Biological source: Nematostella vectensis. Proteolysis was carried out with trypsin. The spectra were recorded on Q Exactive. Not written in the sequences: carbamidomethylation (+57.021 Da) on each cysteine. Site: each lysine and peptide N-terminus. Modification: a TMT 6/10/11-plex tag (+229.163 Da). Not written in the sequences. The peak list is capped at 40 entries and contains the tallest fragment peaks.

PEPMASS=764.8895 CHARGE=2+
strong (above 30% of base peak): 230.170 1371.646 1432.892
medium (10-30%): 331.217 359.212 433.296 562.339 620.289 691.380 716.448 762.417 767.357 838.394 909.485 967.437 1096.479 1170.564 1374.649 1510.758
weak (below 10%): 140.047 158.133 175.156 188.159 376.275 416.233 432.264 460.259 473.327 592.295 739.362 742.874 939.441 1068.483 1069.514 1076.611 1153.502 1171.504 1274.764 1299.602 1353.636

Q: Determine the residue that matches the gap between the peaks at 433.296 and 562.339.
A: Gap 129.043: glutamate (E), residue mass 129.043.

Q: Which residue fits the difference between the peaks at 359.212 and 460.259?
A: The gap comes to 101.047. The residue that fits is threonine (T), residue mass 101.048.

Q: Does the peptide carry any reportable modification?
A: The answer is no.

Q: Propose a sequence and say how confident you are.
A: ETCFAEEGK - high, 99%

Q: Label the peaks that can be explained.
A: {"230.170": "whole tag", "331.217": "a1", "359.212": "b1", "376.275": "y1", "432.264": "a2", "433.296": "y2", "460.259": "b2", "562.339": "y3", "592.295": "a3", "620.289": "b3", "691.380": "y4", "739.362": "a4", "762.417": "y5", "767.357": "b4", "838.394": "b5", "909.485": "y6", "939.441": "a6", "967.437": "b6", "1068.483": "a7", "1069.514": "y7", "1096.479": "b7", "1153.502": "b8", "1170.564": "y8"}

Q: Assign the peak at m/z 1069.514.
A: m/z: 1069.514 | Ion: y7 | Description: the last 7 residues (CFAEEGK), charge 1+